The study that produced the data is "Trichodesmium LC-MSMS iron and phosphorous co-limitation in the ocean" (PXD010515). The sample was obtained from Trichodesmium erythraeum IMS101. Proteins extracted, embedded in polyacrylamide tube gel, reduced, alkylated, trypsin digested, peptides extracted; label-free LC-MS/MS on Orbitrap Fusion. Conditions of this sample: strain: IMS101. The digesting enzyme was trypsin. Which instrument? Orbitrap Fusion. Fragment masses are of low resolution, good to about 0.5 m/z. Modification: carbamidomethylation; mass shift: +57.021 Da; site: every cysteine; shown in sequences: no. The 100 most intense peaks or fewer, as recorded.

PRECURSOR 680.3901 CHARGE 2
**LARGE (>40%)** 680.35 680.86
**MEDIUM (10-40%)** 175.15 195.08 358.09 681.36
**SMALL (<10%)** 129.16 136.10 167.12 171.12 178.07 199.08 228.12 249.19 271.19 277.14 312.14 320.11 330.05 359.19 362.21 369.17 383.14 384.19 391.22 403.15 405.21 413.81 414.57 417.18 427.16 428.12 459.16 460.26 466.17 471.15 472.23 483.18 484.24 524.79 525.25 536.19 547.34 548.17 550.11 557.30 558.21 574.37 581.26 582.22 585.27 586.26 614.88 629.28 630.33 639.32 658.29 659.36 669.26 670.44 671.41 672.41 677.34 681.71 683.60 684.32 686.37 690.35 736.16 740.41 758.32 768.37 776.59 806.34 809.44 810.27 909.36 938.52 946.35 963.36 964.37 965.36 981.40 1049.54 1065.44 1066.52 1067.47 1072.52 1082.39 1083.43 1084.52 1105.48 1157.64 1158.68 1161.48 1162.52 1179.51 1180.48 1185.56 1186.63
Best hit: YLQERPITALR, probability 99%
Elemental formula: C61H102N18O17
Monoisotopic mass: 1358.7670 Da
Precursor error: -1.0 ppm
Share of listed intensity explained: 15%
Bonds covered: 7 of 10
Protein match: glutamate synthase (ferredoxin) (Tery_0466, Q119A1)
Position in protein: 861-871
Fragment matches:
| m/z | ion |
|---|---|
| 175.15 | y1 |
| 249.19 | a2 |
| 271.19 | y2-NH3 |
| 277.14 | b2 |
| 405.21 | b3 |
| 413.81 | y7++ |
| 460.26 | y4 |
| 670.44 | y6 |
| 690.35 | b5 |
| 809.44 | y7-NH3 |
| 810.27 | y7-NH3 M+1 |
| 938.52 | y8-NH3 |
| 1072.52 | b9 |
| 1185.56 | b10 |